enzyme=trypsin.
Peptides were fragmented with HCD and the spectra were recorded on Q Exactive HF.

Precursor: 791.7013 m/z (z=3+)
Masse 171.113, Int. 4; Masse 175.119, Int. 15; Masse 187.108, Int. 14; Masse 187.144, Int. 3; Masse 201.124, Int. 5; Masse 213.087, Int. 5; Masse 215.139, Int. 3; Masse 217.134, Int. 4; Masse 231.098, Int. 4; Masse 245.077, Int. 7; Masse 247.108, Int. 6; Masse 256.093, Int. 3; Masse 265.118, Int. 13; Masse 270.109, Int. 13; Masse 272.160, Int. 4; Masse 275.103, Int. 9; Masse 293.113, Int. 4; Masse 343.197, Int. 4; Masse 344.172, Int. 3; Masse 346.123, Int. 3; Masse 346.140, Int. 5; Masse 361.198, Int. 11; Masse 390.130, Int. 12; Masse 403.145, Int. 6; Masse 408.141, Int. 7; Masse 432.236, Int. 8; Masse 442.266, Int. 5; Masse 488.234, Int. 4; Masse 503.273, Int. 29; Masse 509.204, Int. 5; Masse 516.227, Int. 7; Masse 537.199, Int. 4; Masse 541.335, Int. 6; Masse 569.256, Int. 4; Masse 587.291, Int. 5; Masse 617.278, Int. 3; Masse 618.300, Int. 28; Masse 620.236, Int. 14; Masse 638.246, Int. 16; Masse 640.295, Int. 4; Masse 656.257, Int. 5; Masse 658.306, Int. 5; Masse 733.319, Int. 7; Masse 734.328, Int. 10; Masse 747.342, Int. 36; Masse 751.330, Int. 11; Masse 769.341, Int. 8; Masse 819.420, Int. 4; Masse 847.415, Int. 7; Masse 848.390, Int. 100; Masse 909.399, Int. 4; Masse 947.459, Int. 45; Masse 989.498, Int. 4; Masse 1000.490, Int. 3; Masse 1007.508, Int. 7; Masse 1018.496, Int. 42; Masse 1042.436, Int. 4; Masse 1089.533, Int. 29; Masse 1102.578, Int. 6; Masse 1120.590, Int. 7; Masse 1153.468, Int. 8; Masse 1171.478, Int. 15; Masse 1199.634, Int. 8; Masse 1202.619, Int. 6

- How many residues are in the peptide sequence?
  Residues: 21.

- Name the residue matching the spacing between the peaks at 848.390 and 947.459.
  The gap equals 99.069 and corresponds to valine (V), which has a residue mass of 99.068.

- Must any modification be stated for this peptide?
  No, none to report.

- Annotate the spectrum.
  175.119 = y1 +R, 361.198 = y2 +W, 432.236 = y3 +A, 503.273 = y4 +A, 618.300 = y5 +D, 747.342 = y6 +E, 848.390 = y7 +T, 947.459 = y8 +V, 1018.496 = y9 +A, 1089.533 = y10 +A, 1202.619 = y11 +L, 293.113 = b2 +EY, 408.141 = b3 +D, 656.257 = b5 +FT, 769.341 = b6 +I, 1042.436 = b9 +GTD, 1171.478 = b10 +E, 344.172 = y2-NH3, 1000.490 = y9-H2O, 275.103 = b2-H2O, 390.130 = b3-H2O, 537.199 = b4-H2O, 638.246 = b5-H2O, 751.330 = b6-H2O, 909.399 = b8-H2O, 1153.468 = b10-H2O, 265.118 = a2, 171.113 = internal IG, 187.144 = internal TI-CO, 201.124 = internal VT, 213.087 = internal TE-H2O, 215.139 = internal TI, 231.098 = internal TE, 245.077 = internal DE, 272.160 = internal TIG, 343.197 = internal AAVT, 346.123 = internal TDE, 403.145 = internal GTDE

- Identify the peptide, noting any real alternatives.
  EYDFTIGTDELAAVTEDAAWR (99%)

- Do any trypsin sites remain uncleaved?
  None were missed.

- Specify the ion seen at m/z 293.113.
  m/z 293.113 is due to b2, that is, the first 2 residues (EY), charge 1+.

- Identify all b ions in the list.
  b2, b3, b5, b6, b9 and b10.

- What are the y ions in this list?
  y1, y2, y3, y4, y5, y6, y7, y8, y9, y10 and y11.